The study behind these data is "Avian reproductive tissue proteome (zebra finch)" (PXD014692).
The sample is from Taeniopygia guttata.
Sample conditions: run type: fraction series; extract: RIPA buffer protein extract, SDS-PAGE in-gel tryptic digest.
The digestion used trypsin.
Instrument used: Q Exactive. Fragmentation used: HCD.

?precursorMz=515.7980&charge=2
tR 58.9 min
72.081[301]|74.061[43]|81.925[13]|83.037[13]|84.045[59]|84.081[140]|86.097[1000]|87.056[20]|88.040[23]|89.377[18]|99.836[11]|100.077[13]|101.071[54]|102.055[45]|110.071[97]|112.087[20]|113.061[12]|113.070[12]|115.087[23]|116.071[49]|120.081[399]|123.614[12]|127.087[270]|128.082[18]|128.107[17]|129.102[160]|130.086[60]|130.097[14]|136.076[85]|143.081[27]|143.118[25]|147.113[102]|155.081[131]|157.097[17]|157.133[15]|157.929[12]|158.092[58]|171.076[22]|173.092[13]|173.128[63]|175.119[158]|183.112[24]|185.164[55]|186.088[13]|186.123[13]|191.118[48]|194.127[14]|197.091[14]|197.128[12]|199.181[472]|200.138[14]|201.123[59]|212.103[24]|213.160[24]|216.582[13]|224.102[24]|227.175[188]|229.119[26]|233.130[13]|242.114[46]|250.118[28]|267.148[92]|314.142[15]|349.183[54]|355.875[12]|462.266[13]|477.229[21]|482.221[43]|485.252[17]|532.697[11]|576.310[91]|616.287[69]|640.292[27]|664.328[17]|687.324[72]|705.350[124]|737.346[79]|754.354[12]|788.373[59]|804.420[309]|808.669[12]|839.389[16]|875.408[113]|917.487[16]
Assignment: IIVENLSSR (0.50); alternatively LIVENLSSR (0.50)
Annotated peaks under the best match: 72.081 Imm-V | 84.045 Imm-E-18 | 86.097 Imm-L/I | 87.056 Imm-N | 102.055 Imm-E | 112.087 Imm-R-17 | 158.092 y1-17 | 173.128 internal-LS-28 | 175.119 y1 | 183.112 internal-LS-18 | 185.164 internal-IV-28 | 199.181 a2 | 201.123 internal-LS | 213.160 internal-IV | 227.175 b2 | 229.119 internal-VE | 349.183 y3 | 462.266 y4 | 576.310 y5 | 705.350 y6 | 804.420 y7